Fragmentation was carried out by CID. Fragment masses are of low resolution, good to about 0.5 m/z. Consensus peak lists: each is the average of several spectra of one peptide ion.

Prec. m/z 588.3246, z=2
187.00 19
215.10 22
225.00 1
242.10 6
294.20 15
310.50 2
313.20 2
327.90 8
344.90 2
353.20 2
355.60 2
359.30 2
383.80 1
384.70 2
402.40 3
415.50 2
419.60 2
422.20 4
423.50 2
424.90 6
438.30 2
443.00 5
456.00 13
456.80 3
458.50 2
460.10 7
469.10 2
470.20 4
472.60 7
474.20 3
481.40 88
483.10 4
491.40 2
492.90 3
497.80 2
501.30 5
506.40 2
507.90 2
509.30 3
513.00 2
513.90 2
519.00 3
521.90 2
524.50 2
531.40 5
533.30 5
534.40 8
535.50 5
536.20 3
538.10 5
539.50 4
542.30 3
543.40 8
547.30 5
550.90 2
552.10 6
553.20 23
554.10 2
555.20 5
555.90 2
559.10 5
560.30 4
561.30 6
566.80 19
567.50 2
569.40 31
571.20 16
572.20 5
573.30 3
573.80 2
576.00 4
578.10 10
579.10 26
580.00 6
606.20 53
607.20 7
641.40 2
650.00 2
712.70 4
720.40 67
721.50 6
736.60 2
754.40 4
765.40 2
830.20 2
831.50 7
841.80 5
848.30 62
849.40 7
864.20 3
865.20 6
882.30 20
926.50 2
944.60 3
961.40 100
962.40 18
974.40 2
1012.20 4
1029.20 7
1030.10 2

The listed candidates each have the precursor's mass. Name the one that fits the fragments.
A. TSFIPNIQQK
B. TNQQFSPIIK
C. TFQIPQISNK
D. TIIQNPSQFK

Candidate D. Count of matched b and y ions: 2 for A, 5 for B, 2 for C and 16 for D.

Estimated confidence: secure, 99%
Fragment annotation: a2 187.00, b2 215.10, y2 294.20, b3 327.90, y3 422.20, b4-H2O 438.30, b4 456.00, y8++ 481.40, y4 509.30, b5-NH3 553.20, b5-NH3 isotope 554.10, precursor-H2O++ 579.10, y5 606.20, y5 isotope 607.20, y6 720.40, y6 isotope 721.50, b7 754.40, y7 848.30, y7 isotope 849.40, b8 882.30, y8 961.40, y8 isotope 962.40